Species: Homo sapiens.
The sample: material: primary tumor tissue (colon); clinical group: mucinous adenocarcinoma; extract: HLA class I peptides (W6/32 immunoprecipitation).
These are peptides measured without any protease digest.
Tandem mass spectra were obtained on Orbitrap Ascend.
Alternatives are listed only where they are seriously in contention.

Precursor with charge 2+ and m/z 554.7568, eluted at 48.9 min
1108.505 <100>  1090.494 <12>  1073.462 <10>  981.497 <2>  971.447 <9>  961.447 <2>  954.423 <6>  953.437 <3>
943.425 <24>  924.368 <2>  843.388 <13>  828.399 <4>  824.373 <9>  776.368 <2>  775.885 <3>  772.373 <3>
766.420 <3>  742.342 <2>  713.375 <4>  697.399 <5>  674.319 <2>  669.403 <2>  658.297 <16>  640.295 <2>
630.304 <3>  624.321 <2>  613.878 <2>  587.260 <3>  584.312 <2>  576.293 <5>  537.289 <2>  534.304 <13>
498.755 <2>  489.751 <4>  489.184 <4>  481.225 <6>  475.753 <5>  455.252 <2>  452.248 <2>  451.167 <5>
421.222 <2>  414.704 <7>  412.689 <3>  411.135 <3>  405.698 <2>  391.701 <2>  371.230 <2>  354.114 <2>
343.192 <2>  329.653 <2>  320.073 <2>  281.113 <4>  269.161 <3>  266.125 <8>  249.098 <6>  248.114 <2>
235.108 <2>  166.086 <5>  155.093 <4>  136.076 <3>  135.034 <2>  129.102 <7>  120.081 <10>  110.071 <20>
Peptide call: HQTKFADDF (confidence 99%)
Modified residues: none
Calculated monoisotopic mass: 1107.4985 Da
Precursor mass error: +0.5 ppm
Cleavages seen: 6 of 8
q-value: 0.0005
Source protein: E3 ubiquitin-protein ligase DTX3L (DTX3L, Q8TDB6)
Position in protein: 466-474
Species: Homo sapiens
Observed mass: 1107.499 Da
Fragment matches: {"1108.505": "precursor", "943.425": "b8", "110.071": "Imm-H", "843.388": "y7", "120.081": "Imm-F", "971.447": "y8", "266.125": "b2", "414.704": "b7++", "249.098": "b2-NH3", "954.423": "y8-NH3", "166.086": "y1", "281.113": "y2", "828.399": "b7", "713.375": "b6", "953.437": "y8-H2O", "624.321": "b5-H2O", "742.342": "y6", "405.698": "b7-H2O++", "248.114": "b2-H2O"}